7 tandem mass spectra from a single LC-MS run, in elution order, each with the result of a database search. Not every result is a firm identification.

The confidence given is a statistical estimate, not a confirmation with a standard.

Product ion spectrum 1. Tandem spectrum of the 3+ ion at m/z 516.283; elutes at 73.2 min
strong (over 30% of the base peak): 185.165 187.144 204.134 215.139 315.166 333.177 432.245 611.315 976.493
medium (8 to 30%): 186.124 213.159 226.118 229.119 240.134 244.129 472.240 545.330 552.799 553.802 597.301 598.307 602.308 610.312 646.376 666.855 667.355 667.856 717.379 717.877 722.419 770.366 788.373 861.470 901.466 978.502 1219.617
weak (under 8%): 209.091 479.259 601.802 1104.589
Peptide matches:
  ITIDKDNTTIVEGK 0.99
Explained intensity: 75%
Organism: Chlorobaculum tepidum
Measured neutral mass: 1545.827 Da
Stretches of unproven order: N7-T8, G13-K14
Fragment assignments:
m/z 204.134: y2
m/z 333.177: y3
m/z 432.245: y4
m/z 545.330: y5
m/z 646.376: y6
m/z 861.470: y8
m/z 976.493: y9
m/z 1104.589: y10
m/z 552.799: y10++
m/z 1219.617: y11
m/z 610.312: y11++
m/z 666.855: y12++
m/z 717.379: y13++
m/z 215.139: b2
m/z 901.466: b8
m/z 186.124: y2-H2O
m/z 315.166: y3-H2O
m/z 601.802: y11-NH3++
m/z 187.144: a2
m/z 185.165: internal IV-CO
m/z 213.159: internal IV
m/z 229.119: internal ID
m/z 244.129: internal DK
m/z 472.240: internal IDKD
m/z 602.308: y11-NH3++ 13C
m/z 667.355: y12++ 13C
m/z 717.877: y13++ 13C

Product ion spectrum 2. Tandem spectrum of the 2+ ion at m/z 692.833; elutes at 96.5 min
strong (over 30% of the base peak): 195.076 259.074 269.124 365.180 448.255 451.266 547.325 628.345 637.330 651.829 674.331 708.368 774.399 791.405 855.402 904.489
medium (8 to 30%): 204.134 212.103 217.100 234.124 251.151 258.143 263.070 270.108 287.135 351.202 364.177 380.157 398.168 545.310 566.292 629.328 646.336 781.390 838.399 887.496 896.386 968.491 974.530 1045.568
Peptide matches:
  EGTQLM(ox)AADYLR isolated at M+1 0.90
Explained intensity: 40%
Measured neutral mass: 1383.651 Da (M+1 peak)
Stretches of unproven order: E1-Q4, Y10-R12
Fragment assignments:
m/z 451.266: y3
m/z 566.292: y4
m/z 637.330: y5
m/z 708.368: y6
m/z 855.402: y7
m/z 968.491: y8
m/z 791.405: y7-CH4SO
m/z 904.489: y8-CH4SO
m/z 270.108: b3-H2O
m/z 398.168: b4-H2O
m/z 269.124: internal GTQ-H2O
m/z 287.135: internal GTQ

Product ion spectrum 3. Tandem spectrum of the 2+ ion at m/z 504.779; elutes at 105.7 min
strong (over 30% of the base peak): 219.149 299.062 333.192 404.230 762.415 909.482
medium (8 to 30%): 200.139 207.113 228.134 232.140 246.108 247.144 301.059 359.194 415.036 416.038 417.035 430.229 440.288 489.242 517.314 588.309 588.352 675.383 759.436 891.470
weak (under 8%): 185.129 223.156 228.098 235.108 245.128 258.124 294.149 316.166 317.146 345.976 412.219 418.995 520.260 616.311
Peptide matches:
  VFSSAIAWK 0.99
Explained intensity: 63%
Organism: Chlorobaculum tepidum
Measured neutral mass: 1007.543 Da
Stretches of unproven order: W8-K9
Fragment assignments:
m/z 333.192: y2
m/z 404.230: y3
m/z 517.314: y4
m/z 588.352: y5
m/z 675.383: y6
m/z 762.415: y7
m/z 909.482: y8
m/z 247.144: b2
m/z 891.470: y8-H2O
m/z 316.166: b3-H2O
m/z 219.149: a2
m/z 185.129: internal AI
m/z 207.113: internal FS-CO
m/z 228.098: internal SSA-H2O
m/z 235.108: internal FS
m/z 246.108: internal SSA
m/z 258.124: internal AW
m/z 359.194: internal SSAI

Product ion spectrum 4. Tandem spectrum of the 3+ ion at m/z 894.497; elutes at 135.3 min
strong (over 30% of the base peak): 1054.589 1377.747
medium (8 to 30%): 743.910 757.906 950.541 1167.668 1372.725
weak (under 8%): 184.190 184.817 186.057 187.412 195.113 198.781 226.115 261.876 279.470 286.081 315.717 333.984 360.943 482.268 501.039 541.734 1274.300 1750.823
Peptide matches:
  LGVERPNIAPTATGHIPEQIALVER 0.60
Measured neutral mass: 2680.469 Da
Fragment assignments:
m/z 1054.589: y9
m/z 1167.668: y10
m/z 950.541: b9
m/z 1377.747: b14
m/z 757.906: b15++

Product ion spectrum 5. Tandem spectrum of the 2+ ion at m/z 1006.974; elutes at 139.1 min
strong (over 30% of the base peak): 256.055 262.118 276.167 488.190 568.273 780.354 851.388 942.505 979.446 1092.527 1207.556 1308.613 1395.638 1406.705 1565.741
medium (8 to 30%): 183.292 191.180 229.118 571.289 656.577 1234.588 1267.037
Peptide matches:
  FNWGLSTDIQAPDYETR 0.99
Explained intensity: 72%
Organism: Chlorobaculum tepidum
Measured neutral mass: 2011.933 Da
Stretches of unproven order: F1-N2, G4-L5, P12-D13, Y14-E15, T16-R17
Fragment assignments:
m/z 276.167: y2
m/z 568.273: y4
m/z 780.354: y6
m/z 851.388: y7
m/z 979.446: y8
m/z 1092.527: y9
m/z 1207.556: y10
m/z 1308.613: y11
m/z 1395.638: y12
m/z 1565.741: y14
m/z 262.118: b2
m/z 488.190: b4-NH3
m/z 229.118: internal DI

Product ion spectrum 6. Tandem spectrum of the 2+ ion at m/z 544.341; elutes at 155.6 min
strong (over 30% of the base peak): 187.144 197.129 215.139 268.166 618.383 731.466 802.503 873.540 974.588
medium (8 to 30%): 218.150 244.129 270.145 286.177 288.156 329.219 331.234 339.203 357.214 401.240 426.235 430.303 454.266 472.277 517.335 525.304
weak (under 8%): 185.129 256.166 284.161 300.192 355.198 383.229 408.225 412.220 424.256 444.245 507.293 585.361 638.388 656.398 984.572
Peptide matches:
  LATKVSLVEK 0.90
Explained intensity: 23%
Organism: Chlorobaculum tepidum
Measured neutral mass: 1086.667 Da
Stretches of unproven order: K4-K10
Fragment assignments:
m/z 802.503: y7
m/z 974.588: y9
m/z 185.129: b2
m/z 286.177: b3
m/z 357.214: y3-H2O
m/z 656.398: y6-H2O
m/z 268.166: b3-H2O
m/z 300.192: internal VSL
m/z 329.219: internal TKV

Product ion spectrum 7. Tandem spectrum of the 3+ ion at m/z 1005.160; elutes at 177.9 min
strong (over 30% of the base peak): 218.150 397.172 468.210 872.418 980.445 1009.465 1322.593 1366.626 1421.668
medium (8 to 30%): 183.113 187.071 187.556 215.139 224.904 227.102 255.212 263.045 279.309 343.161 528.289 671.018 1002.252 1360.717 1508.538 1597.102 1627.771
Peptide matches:
  (pyro)-QVADAFDLHVNEVLIDELHNETFYAK 0.90
Explained intensity: 63%
Organism: Chlorobaculum tepidum
Measured neutral mass: 3012.458 Da
Stretches of unproven order: Q1-D4, F6-H9, V10-E12, D16-L18, N20-Y24, A25-K26
Fragment assignments:
m/z 218.150: y2
m/z 872.418: y7
m/z 1009.465: y8
m/z 1366.626: y11
m/z 397.172: b4
m/z 468.210: b5
m/z 980.445: b9
m/z 1322.593: b12
m/z 1421.668: b13
m/z 183.113: a2
m/z 187.071: internal AD
m/z 343.161: internal VNE

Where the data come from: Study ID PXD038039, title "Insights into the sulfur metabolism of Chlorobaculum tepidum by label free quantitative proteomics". Species: Chlorobaculum tepidum TLS. Recorded for this sample: material: whole cell lysate; time: 40 hours post incubation. Digestion of the proteins employed trypsin. The data were collected using HCD fragmentation.